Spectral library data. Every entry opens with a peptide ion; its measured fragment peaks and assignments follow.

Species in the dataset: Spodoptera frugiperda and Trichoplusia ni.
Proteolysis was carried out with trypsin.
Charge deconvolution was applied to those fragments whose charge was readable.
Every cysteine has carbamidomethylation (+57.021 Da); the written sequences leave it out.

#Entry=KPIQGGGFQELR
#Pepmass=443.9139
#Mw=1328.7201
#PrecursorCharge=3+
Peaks
m=110.072 i=21 / m=112.087 i=3 [immonium R-NH3] / m=115.087 i=4 / m=116.071 i=5 / m=120.081 i=99 [immonium F] / m=127.087 i=3 / m=129.066 i=4 / m=129.102 i=47 / m=130.087 i=8 / m=131.118 i=3 /
m=133.043 i=19 / m=136.076 i=20 / m=143.118 i=23 / m=147.113 i=16 / m=155.081 i=3 / m=155.118 i=2 / m=156.113 i=3 / m=157.097 i=6 / m=157.133 i=7 / m=158.092 i=12 [y1-NH3] /
m=159.113 i=4 / m=165.102 i=3 / m=169.133 i=3 / m=171.113 i=5 / m=173.129 i=14 / m=175.119 i=56 [y1] / m=177.102 i=10 / m=183.113 i=4 / m=183.149 i=12 / m=185.128 i=4 /
m=185.165 i=2 / m=186.087 i=5 / m=187.144 i=7 / m=197.128 i=3 / m=199.180 i=34 / m=201.123 i=6 / m=209.128 i=3 [y3 2+] / m=211.144 i=6 / m=212.103 i=3 / m=215.139 i=4 /
m=217.137 i=3 / m=223.156 i=3 / m=226.120 i=7 / m=226.155 i=19 [b2] / m=227.176 i=5 / m=229.130 i=4 / m=234.145 i=10 / m=235.145 i=3 / m=237.121 i=3 / m=240.098 i=3 /
m=241.081 i=3 / m=242.150 i=3 / m=244.166 i=100 / m=245.131 i=3 / m=246.127 i=13 / m=271.176 i=11 [y2-NH3] / m=288.203 i=34 [y2] / m=298.170 i=7 / m=307.104 i=4 / m=317.127 i=11 /
m=321.229 i=7 [b3-H2O] / m=324.167 i=4 / m=339.201 i=6 [int(PIQ)] / m=339.240 i=5 [b3] / m=367.194 i=3 / m=382.209 i=3 / m=399.236 i=3 [y3-H2O] / m=402.246 i=6 / m=403.234 i=5 / m=417.246 i=24 [y3] /
m=440.223 i=6 / m=450.272 i=3 [b4-NH3] / m=457.252 i=43 [b9 2+] / m=474.268 i=3 / m=510.259 i=4 / m=527.293 i=12 [y4-H2O] / m=528.277 i=24 [y4-NH3] / m=531.289 i=15 / m=539.287 i=3 / m=540.289 i=3 /
m=545.304 i=27 [y4] / m=557.366 i=3 / m=570.337 i=8 / m=581.343 i=3 [b6] / m=604.286 i=3 / m=621.338 i=7 [b7-NH3] / m=625.317 i=6 / m=638.362 i=21 [b7] / m=641.336 i=12 / m=642.323 i=12 /
m=645.323 i=4 / m=659.347 i=47 / m=675.348 i=3 [y5-NH3] / m=696.355 i=4 / m=730.365 i=14 / m=749.393 i=5 [y6] / m=758.406 i=3 / m=772.431 i=12 / m=785.433 i=5 [b8] / m=895.464 i=7
END
Conf.: 0.99

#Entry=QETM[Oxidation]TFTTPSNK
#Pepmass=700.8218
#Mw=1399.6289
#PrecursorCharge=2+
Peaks
m=110.072 i=4 / m=120.081 i=4 [immonium F] / m=129.066 i=5 / m=129.102 i=32 [y1-H2O] / m=130.086 i=10 [y1-NH3] / m=136.076 i=4 / m=139.087 i=2 / m=147.113 i=13 [y1] / m=157.097 i=5 [int(PS-CO)] / m=167.082 i=7 [int(PS-H2O)] /
m=175.119 i=7 / m=185.092 i=12 [int(PS)] / m=195.076 i=9 / m=197.129 i=3 / m=199.108 i=2 [int(TP)] / m=203.103 i=4 [int(TT)] / m=209.092 i=3 / m=212.103 i=12 / m=213.087 i=9 / m=214.053 i=4 /
m=215.139 i=3 / m=226.119 i=9 / m=230.114 i=17 [a2] / m=231.080 i=5 [int(TM[Oxidation]-H2O)] / m=240.098 i=13 [b2-H2O] / m=241.081 i=9 [b2-NH3] / m=243.146 i=3 [y2-H2O] / m=244.129 i=8 [y2-NH3] / m=244.166 i=4 / m=246.156 i=18 /
m=249.091 i=11 [int(TM[Oxidation])] / m=249.123 i=2 [int(TF)] / m=258.109 i=13 [b2] / m=261.156 i=23 [y2] / m=281.124 i=5 [int(PSN-H2O)] / m=299.135 i=8 [int(PSN)] / m=300.118 i=5 / m=313.150 i=5 / m=317.145 i=4 / m=324.118 i=8 /
m=328.224 i=4 / m=331.159 i=7 [a3] / m=332.128 i=6 / m=341.146 i=6 [b3-H2O] / m=342.130 i=11 [b3-NH3] / m=348.188 i=14 [y3] / m=350.135 i=3 / m=359.155 i=4 [b3] / m=379.161 i=7 / m=410.205 i=5 /
m=415.198 i=2 / m=425.165 i=3 / m=427.232 i=9 [y4-H2O] / m=428.214 i=15 [y4-NH3] / m=433.213 i=2 / m=445.241 i=100 [y4] / m=459.223 i=3 / m=461.174 i=2 / m=471.155 i=8 / m=488.179 i=2 [b4-H2O] /
m=489.167 i=6 [b4-NH3] / m=498.225 i=3 / m=508.206 i=2 / m=526.212 i=2 / m=528.278 i=3 [y5-H2O] / m=529.269 i=3 / m=544.212 i=3 / m=546.288 i=18 [y5] / m=554.189 i=3 / m=571.215 i=2 /
m=572.201 i=15 / m=590.216 i=5 [b5-NH3] / m=594.289 i=2 / m=636.812 i=3 / m=647.337 i=19 [y6] / m=719.276 i=2 / m=736.290 i=3 [b6-H2O] / m=738.304 i=2 / m=755.334 i=4 / m=776.388 i=2 [y7-H2O] /
m=794.406 i=17 [y7] / m=819.329 i=5 / m=830.367 i=2 / m=838.358 i=4 / m=856.379 i=4 / m=874.387 i=2 / m=877.444 i=9 [y8-H2O] / m=895.453 i=20 [y8] / m=902.367 i=4 / m=920.389 i=3 /
m=921.378 i=2 / m=938.395 i=4 [b8-H2O] / m=978.485 i=5 [y9-CH4SO] / m=1042.484 i=3 [y9] / m=1079.540 i=9 [y10-CH4SO] / m=1143.526 i=4 [y10] / m=1175.564 i=2 / m=1301.608 i=5 / m=1318.625 i=8 / m=1382.629 i=9
END
Conf.: 0.99

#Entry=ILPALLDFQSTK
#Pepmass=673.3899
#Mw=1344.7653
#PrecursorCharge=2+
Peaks
m=110.072 i=7 / m=116.071 i=1 / m=120.081 i=19 [immonium F] / m=129.066 i=3 / m=129.102 i=13 [y1-H2O] / m=130.087 i=7 [y1-NH3] / m=133.043 i=1 / m=136.076 i=11 / m=141.102 i=62 [int(PA-CO)] / m=142.086 i=1 /
m=143.118 i=2 / m=147.113 i=12 [y1] / m=157.134 i=3 [int(AL-CO)] / m=158.092 i=2 / m=159.113 i=5 / m=165.103 i=1 / m=169.097 i=100 [int(PA)] / m=169.134 i=2 / m=173.128 i=3 / m=174.055 i=2 /
m=175.119 i=8 / m=183.055 i=3 / m=183.113 i=1 / m=183.149 i=3 [int(LP-CO)] / m=185.128 i=3 [int(AL)] / m=185.165 i=2 / m=186.124 i=2 / m=187.108 i=2 / m=187.144 i=2 / m=197.129 i=2 /
m=198.087 i=2 [int(QS-H2O)] / m=199.181 i=60 [a2] / m=201.123 i=5 [int(LD-CO)] / m=211.145 i=4 [int(LP)] / m=215.139 i=2 / m=216.098 i=3 [int(QS)] / m=217.134 i=2 / m=221.128 i=2 / m=227.176 i=18 [b2] / m=229.118 i=3 [int(LD)] /
m=230.150 i=2 [y2-H2O] / m=233.164 i=4 / m=235.108 i=2 / m=242.151 i=3 / m=244.165 i=2 / m=245.129 i=1 / m=248.161 i=8 [y2] / m=249.160 i=3 / m=254.187 i=2 / m=270.145 i=7 /
m=276.134 i=7 [int(FQ)] / m=282.181 i=51 [int(LPA)] / m=284.125 i=2 / m=299.137 i=2 / m=315.203 i=5 / m=324.229 i=2 [b3] / m=335.192 i=21 [y3] / m=342.202 i=4 [int(LLD)] / m=351.203 i=2 / m=367.271 i=10 [a4] /
m=373.187 i=2 / m=376.188 i=3 [int(LDF)] / m=391.161 i=5 [int(DFQ)] / m=393.214 i=2 / m=395.266 i=9 [b4] / m=397.208 i=2 / m=413.239 i=2 [int(ALLD)] / m=428.217 i=2 / m=445.242 i=3 [y4-H2O] / m=446.226 i=7 [y4-NH3] /
m=463.251 i=8 [y4] / m=492.283 i=3 / m=504.247 i=3 [int(LDFQ)] / m=508.353 i=1 [b5] / m=510.293 i=12 [int(PALLD)] / m=525.312 i=1 / m=544.277 i=2 / m=575.287 i=2 / m=591.278 i=2 / m=592.303 i=2 /
m=610.320 i=39 [y5] / m=617.328 i=1 / m=657.365 i=2 [int(PALLDF)] / m=661.326 i=4 / m=707.341 i=1 [y6-H2O] / m=708.329 i=2 / m=725.347 i=42 [y6] / m=776.353 i=3 / m=785.417 i=3 / m=820.425 i=2 [y7-H2O] /
m=838.430 i=51 [y7] / m=933.506 i=2 [y8-H2O] / m=934.500 i=2 / m=951.514 i=58 [y8] / m=966.426 i=5 / m=1004.536 i=3 [y9-H2O] / m=1022.551 i=42 [y9] / m=1079.517 i=2 / m=1101.595 i=2 [y10-H2O] / m=1119.604 i=55 [y10]
END
Conf.: 0.99

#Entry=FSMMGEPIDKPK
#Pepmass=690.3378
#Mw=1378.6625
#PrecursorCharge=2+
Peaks
m=110.072 i=11 / m=115.087 i=3 / m=120.081 i=75 [immonium F] / m=127.087 i=4 / m=129.102 i=45 [y1-H2O] / m=130.087 i=15 [y1-NH3] / m=136.076 i=8 / m=138.055 i=10 / m=143.082 i=8 / m=146.063 i=11 /
m=147.113 i=39 [y1] / m=155.081 i=3 / m=158.093 i=3 / m=159.092 i=3 / m=159.113 i=10 / m=162.091 i=9 / m=174.058 i=46 / m=175.119 i=9 / m=183.149 i=21 / m=187.072 i=6 /
m=187.090 i=13 / m=189.070 i=7 / m=189.102 i=3 / m=191.085 i=9 / m=197.129 i=4 / m=199.181 i=20 / m=202.053 i=4 / m=207.113 i=43 [a2] / m=211.144 i=15 / m=213.087 i=4 /
m=215.139 i=6 / m=217.098 i=17 [b2-H2O] / m=219.080 i=19 / m=225.124 i=4 / m=226.119 i=17 / m=226.155 i=13 [y2-H2O] / m=227.103 i=3 / m=227.176 i=10 / m=231.098 i=5 / m=235.089 i=3 /
m=235.110 i=39 [b2] / m=240.134 i=4 / m=241.082 i=8 / m=242.186 i=4 / m=243.133 i=8 / m=244.129 i=31 / m=244.166 i=37 [y2] / m=258.145 i=14 / m=259.093 i=62 / m=260.197 i=35 /
m=276.155 i=13 / m=284.124 i=8 [int(GEP)] / m=303.101 i=95 / m=318.112 i=13 [int(MGE)] / m=320.106 i=6 / m=321.128 i=5 / m=326.171 i=55 [int(PID)] / m=348.138 i=50 [b3-H2O] / m=366.149 i=16 [b3] / m=371.229 i=12 /
m=372.261 i=33 [y3] / m=388.190 i=5 / m=389.240 i=16 / m=397.210 i=6 [int(GEPI)] / m=404.149 i=6 / m=416.185 i=12 / m=432.144 i=52 / m=436.256 i=5 / m=437.200 i=5 / m=449.154 i=4 [int(MMGE)] /
m=454.267 i=67 [int(PIDK)] / m=487.288 i=15 [y4] / m=500.271 i=8 / m=512.236 i=7 / m=518.284 i=12 / m=528.250 i=6 / m=564.314 i=6 / m=640.327 i=3 / m=643.272 i=6 / m=673.320 i=6 /
m=679.413 i=5 [y6-H2O] / m=697.424 i=100 [y6] / m=720.418 i=3 / m=771.374 i=5 / m=808.456 i=6 [y7-H2O] / m=817.469 i=36 / m=826.466 i=7 [y7] / m=868.397 i=6 / m=883.489 i=58 [y8] / m=930.546 i=4 /
m=1014.529 i=46 [y9] / m=1025.437 i=3 / m=1040.445 i=13 / m=1046.530 i=6 / m=1145.571 i=17 [y10] / m=1153.527 i=16 / m=1160.651 i=4 / m=1232.601 i=12 [y11] / m=1268.602 i=8 / m=1339.642 i=5
END
Conf.: 0.99

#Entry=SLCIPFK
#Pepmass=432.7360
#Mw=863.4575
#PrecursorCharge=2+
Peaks
m=120.081 i=4 [immonium F] / m=128.107 i=4 / m=129.102 i=7 [y1-H2O] / m=130.086 i=5 [y1-NH3] / m=131.118 i=1 / m=133.043 i=13 [immonium C(cam)] / m=136.075 i=2 / m=143.118 i=26 / m=147.113 i=15 [y1] / m=155.118 i=2 /
m=158.092 i=1 / m=171.113 i=6 / m=173.128 i=100 [a2] / m=175.119 i=8 / m=183.113 i=1 [b2-H2O] / m=183.149 i=1 [int(IP-CO)] / m=201.123 i=8 [b2] / m=211.144 i=1 [int(IP)] / m=217.133 i=14 [int(PF-CO)] / m=229.100 i=1 /
m=245.128 i=13 [int(PF)] / m=246.127 i=19 [int(LC-CO)] / m=247.107 i=1 / m=249.159 i=1 / m=263.138 i=2 / m=270.144 i=3 / m=271.176 i=3 / m=274.122 i=8 [int(LC)] / m=276.170 i=2 [y2-H2O] / m=288.203 i=5 /
m=293.113 i=2 / m=294.181 i=14 [y2] / m=361.154 i=3 [b3] / m=373.224 i=3 [y3-H2O] / m=391.234 i=67 [y3] / m=401.286 i=4 / m=504.318 i=6 [y4] / m=564.350 i=10 / m=647.321 i=1 [y5-NH3] / m=664.348 i=13 [y5] /
m=675.379 i=3 / m=693.392 i=14
END
Conf.: 0.98